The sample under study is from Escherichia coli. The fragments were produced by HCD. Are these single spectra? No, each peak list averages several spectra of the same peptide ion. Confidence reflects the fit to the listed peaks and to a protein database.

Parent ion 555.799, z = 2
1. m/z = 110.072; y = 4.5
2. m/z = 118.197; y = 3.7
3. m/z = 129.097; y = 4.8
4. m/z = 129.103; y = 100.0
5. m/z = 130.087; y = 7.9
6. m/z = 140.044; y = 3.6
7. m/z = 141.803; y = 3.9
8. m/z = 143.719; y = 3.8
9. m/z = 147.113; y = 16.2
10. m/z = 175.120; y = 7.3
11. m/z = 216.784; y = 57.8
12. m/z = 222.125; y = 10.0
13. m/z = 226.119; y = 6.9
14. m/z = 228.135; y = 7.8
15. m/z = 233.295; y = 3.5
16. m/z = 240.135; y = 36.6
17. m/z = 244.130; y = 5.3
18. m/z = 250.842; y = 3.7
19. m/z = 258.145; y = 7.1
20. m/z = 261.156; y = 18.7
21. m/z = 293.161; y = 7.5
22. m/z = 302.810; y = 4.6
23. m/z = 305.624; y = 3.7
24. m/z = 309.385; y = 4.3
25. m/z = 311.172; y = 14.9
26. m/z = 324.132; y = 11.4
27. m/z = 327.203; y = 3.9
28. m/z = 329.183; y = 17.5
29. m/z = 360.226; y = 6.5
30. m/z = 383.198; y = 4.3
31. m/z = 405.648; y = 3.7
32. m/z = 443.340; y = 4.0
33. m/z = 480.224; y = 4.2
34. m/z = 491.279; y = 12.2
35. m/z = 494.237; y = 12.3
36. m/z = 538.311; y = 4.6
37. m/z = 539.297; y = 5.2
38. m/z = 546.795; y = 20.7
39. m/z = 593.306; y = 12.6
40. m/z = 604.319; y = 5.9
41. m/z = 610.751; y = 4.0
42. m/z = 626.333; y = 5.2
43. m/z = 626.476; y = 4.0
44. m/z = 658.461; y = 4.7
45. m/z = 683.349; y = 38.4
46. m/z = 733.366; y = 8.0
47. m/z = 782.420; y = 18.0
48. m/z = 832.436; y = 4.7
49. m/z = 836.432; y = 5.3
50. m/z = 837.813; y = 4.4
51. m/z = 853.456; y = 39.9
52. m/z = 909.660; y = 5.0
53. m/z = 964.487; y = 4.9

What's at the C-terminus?
Lysine (K).

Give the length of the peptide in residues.
Residues: 10.

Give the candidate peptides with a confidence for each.
EKAVGHEVNK [99%]

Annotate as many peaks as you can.
Imm-H = 110.072, y1-H2O = 129.103, y1-NH3 = 130.087, y1 = 147.113, internal AVG = 228.135, b2-H2O = 240.135, y2-NH3 = 244.130, b2 = 258.145, y2 = 261.156, b3-H2O = 311.172, internal GHE = 324.132, b3 = 329.183, y3 = 360.226, y7-NH3^2 = 383.198, internal HEVN = 480.224, y9^2 = 491.279, prec-H2O^2 = 546.795, b6-H2O = 604.319, y5 = 626.333, y6 = 683.349, b7-H2O = 733.366, y7 = 782.420, b8-H2O = 832.436, y8-NH3 = 836.432, y8 = 853.456, b9 = 964.487

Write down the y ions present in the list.
y1, y2, y3, y5, y6, y7, y8 and y9.

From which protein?
Signal recognition particle protein (ffh, P0AGD7), residues 57 to 66.

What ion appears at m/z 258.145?
At m/z 258.145 the ion is b2, which denotes the first 2 residues (EK), charge 1+.